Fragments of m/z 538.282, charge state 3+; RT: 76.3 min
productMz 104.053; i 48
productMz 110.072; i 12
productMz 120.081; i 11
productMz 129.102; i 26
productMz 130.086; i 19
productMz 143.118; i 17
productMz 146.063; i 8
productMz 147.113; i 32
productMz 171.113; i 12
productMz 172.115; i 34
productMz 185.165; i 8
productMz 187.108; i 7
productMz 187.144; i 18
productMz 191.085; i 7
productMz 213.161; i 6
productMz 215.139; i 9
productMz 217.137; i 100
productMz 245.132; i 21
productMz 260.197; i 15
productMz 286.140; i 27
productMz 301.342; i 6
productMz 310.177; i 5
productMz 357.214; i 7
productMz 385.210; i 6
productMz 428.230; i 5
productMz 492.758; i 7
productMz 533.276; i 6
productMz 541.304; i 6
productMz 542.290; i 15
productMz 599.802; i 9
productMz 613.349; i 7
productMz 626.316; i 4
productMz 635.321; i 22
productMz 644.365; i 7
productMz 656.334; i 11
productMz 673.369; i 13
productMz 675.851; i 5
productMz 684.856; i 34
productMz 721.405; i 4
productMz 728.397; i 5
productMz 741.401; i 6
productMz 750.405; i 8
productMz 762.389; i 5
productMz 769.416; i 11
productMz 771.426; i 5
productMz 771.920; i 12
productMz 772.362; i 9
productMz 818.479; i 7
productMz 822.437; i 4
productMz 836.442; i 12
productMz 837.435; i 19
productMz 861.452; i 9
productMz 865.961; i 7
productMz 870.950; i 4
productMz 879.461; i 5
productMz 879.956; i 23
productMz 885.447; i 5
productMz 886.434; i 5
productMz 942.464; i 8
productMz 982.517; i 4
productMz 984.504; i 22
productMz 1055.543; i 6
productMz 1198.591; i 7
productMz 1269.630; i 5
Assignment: MIVADVFSHRFYK (confidence 99%)
Mods: none | Monoisotopic mass: 1611.8232 Da | Cleavages seen: 11 of 12 | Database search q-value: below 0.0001 | Precursor neutral mass: 1611.824 Da
Matched peaks:
217.14	a2
104.05	immonium M
684.86	y11++
147.11	y1
286.14	int VAD
129.10	y1-H2O
635.32	y10++
984.50	y7
245.13	b2
130.09	y1-NH3
837.44	y6
143.12	int VA-CO
542.29	y8++
110.07	immonium H
171.11	int VA
120.08	immonium F
599.80	y9++
185.17	int IV-CO
750.41	y5
613.35	y4
1198.59	y9
492.76	y7++
213.16	int IV
385.21	int VADV
741.40	y12++
1269.63	y10
675.85	y11-H2O++
310.18	y2
626.32	y10-H2O++

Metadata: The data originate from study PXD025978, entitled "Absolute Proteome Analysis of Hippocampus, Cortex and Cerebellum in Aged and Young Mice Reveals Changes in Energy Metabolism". Sample: Mus musculus. Sample details: strain: C57BL/10J; extract: SDS lysate, MED FASP LysC and trypsin digest. Protease: trypsin. MS instrument: Q Exactive HF | fragmentation: HCD.